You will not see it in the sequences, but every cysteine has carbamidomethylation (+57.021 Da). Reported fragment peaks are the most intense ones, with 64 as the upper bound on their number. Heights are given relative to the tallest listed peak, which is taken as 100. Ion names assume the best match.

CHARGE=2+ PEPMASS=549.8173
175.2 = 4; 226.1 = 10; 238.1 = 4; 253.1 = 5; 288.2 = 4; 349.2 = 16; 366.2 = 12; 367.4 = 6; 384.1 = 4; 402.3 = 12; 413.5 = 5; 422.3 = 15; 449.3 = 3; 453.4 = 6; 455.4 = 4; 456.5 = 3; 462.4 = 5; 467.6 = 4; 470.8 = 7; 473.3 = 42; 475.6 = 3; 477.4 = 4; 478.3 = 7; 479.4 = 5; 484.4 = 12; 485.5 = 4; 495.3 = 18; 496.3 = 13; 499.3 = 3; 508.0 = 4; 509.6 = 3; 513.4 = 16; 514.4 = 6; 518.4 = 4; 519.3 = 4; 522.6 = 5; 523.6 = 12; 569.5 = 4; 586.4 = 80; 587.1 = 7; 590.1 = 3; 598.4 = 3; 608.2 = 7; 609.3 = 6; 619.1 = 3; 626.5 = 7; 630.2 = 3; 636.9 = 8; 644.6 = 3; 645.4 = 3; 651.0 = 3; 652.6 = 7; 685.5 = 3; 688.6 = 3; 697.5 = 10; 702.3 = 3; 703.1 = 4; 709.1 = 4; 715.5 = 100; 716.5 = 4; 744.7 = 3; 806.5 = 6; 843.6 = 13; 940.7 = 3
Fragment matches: {"175.2": "y1", "288.2": "y2", "402.3": "y3", "473.3": "y4", "586.4": "y5", "715.5": "y6", "843.6": "y7", "422.3": "y7 2+", "513.4": "b4", "626.5": "b5", "697.5": "b6", "569.5": "y5-NH3", "940.7": "y8-NH3", "238.1": "b2-H2O", "366.2": "b3-H2O", "495.3": "b4-H2O", "598.4": "a5", "349.2": "b6 2+ or y6-H2O 2+", "514.4": "b4 iso1", "716.5": "y6 iso1"}
Leading candidate: [+27.9949]-INKELANIR
Probability correct: 90%
Formula: C47H83N15O15
Monoisotopic mass: 1097.6193 Da
Mass error: +0.7 ppm
Backbone bonds with an ion: 7 of 8
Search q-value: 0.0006
Order taken from the database: I1-N2

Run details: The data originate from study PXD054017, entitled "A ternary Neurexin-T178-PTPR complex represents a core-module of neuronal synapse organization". Organisms in this study: Mus musculus and Rattus norvegicus. Sample details: material: brain membrane fraction; treatment: affinity purification with anti-RTN4R; method: Orbitrap Elite, CID top10. For digestion, trypsin was used. Fragment m/z values are accurate only to about 0.5.